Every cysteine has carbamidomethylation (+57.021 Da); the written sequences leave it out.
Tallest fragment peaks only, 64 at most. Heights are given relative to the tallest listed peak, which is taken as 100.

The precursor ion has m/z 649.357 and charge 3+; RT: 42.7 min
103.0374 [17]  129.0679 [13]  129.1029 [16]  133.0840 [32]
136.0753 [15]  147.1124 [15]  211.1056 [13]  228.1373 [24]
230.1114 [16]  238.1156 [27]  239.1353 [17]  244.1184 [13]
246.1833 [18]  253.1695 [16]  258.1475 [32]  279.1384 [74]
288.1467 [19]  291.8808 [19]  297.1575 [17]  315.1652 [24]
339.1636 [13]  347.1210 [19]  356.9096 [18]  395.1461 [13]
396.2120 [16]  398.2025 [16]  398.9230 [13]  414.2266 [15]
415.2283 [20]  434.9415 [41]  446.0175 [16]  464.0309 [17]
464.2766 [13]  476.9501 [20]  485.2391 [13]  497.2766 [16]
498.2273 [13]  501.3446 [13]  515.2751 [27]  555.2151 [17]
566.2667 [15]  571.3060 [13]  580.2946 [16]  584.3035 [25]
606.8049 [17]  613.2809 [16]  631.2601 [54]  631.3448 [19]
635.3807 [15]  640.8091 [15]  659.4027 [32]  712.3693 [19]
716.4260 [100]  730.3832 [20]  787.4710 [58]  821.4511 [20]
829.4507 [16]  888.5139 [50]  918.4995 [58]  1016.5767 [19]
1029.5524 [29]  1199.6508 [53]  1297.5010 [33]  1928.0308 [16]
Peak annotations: 147.1124 = y1 +K, 246.1833 = y2 +V, 501.3446 = y5 +VGV, 659.4027 = y7 +SA, 716.4260 = y8 +G, 787.4710 = y9 +A, 888.5139 = y10 +T, 1016.5767 = y11 +Q, 228.1373 = b2 +VQ, 315.1652 = b3 +S, 414.2266 = b4 +V, 515.2751 = b5 +T, 730.3832 = b7 +SQ, 829.4507 = b8 +V, 129.1029 = y1-H2O, 1199.6508 = y13-NH3, 211.1056 = b2-NH3, 297.1575 = b3-H2O, 497.2766 = b5-H2O, 584.3035 = b6-H2O, 712.3693 = b7-H2O, 230.1114 = internal-TAG, 258.1475 = internal-SAV
Candidate: VQSVTSQVTQTAGSAVGVVK (0.99)
Mods: none | Monoisotopic mass: 1945.0480 Da | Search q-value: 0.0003 | Order taken from the database: V1-Q2, S6-Q7, S14-A15, V16-V18

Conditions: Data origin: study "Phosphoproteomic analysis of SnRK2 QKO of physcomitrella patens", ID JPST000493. Sample conditions: organism: Physcomitrella patens. The proteins were cleaved with trypsin. The mass spectrometer was TripleTOF 5600.